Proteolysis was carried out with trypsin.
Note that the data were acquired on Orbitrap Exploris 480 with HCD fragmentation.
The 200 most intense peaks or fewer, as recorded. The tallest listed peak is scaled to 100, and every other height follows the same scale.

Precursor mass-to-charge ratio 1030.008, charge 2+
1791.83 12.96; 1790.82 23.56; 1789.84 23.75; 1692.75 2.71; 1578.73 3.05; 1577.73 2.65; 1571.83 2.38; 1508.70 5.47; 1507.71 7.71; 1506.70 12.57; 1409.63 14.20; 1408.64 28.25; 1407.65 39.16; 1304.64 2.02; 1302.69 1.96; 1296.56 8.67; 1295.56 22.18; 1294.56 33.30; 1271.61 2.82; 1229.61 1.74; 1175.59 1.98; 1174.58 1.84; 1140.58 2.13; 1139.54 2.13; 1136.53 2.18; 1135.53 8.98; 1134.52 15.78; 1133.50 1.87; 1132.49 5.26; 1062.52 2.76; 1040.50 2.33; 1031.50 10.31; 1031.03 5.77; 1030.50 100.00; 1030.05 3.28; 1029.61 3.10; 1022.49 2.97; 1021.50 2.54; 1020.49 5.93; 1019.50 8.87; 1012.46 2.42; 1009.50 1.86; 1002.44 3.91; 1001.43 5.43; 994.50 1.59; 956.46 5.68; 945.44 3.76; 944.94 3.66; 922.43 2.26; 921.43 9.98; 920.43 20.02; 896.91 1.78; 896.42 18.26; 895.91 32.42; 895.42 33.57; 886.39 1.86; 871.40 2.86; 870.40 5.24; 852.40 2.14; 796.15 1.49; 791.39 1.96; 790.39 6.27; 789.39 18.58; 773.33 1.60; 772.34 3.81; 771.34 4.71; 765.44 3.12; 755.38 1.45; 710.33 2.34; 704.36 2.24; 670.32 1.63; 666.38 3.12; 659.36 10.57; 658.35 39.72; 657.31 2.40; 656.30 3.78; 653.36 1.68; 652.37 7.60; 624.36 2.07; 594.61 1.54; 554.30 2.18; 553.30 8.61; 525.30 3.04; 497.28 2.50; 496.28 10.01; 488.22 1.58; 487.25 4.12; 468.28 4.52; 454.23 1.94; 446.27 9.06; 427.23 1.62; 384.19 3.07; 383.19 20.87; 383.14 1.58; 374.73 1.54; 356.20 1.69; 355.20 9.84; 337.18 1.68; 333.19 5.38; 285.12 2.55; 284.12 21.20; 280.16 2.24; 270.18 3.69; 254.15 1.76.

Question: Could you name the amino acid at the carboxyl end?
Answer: Arginine [R].

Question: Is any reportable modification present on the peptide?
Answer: Yes, it carries carbamidomethylation on C9.

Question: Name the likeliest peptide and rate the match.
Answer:
  GLVPDAVLC(+57.02)DVMMPDLTGR	confident, 99%

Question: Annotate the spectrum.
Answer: y3 = 333.19 | y4 = 446.27 | y6 = 658.35 | y7 = 789.39 | y8 = 920.43 | y9 = 1019.50 | y10 = 1134.52 | y11 = 1294.56 | y12 = 1407.65 | y13 = 1506.70 | y14 = 1577.73 | y15 = 1692.75 | y16 = 1789.84 | y16^2+ = 895.42 | y17^2+ = 944.94 | b3 = 270.18 | b6 = 553.30 | b7 = 652.37 | b8 = 765.44 | b10 = 1040.50 | y16-H2O^2+ = 886.39 | b10-H2O = 1022.49 | PDA internal = 284.12 | VPDA internal = 383.19 | PDAVL internal = 496.28 | PDAVLC(+57.02) internal = 656.30 | PDA internal 13C = 285.12 | VPDA internal 13C = 384.19 | PDAVL internal 13C = 497.28 | y6 13C = 659.36 | y7 13C = 790.39 | y7 13C2 = 791.39 | y16^2+ 13C = 895.91 | y16^2+ 13C2 = 896.42 | y16^2+ 13C3 = 896.91 | y8 13C = 921.43 | y8 13C2 = 922.43 | y17^2+ 13C = 945.44 | y10 13C = 1135.53 | y10 13C2 = 1136.53 | y11 13C = 1295.56 | y11 13C2 = 1296.56 | y12 13C = 1408.64 | y13 13C = 1507.71 | y14 13C = 1578.73

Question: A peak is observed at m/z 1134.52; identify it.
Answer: At m/z 1134.52 the ion is y10, which denotes the last 10 residues (DVMMPDLTGR), charge 1+.

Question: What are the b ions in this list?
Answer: b3, b6, b7, b8 and b10.